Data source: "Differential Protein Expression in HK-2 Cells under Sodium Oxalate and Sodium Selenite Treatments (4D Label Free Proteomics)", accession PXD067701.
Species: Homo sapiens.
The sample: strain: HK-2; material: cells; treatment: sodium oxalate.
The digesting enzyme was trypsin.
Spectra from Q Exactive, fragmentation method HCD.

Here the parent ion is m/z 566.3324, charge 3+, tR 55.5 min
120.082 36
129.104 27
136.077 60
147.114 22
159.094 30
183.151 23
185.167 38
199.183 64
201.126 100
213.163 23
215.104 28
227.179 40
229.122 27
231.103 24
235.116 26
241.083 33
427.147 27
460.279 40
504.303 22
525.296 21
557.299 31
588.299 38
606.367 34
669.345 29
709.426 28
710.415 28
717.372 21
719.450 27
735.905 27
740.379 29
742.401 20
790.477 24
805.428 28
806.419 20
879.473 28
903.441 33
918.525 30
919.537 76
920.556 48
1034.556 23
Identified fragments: a2 199.183, b2 227.179, y9^2 557.299, y12^2 735.905, y6 742.401, y7 879.473
Peptide call: LIILMPHHVEPLER
Confidence in the match: 40%
Not ruled out: anything else (prob. 60%)
Neutral mass: 1695.975 Da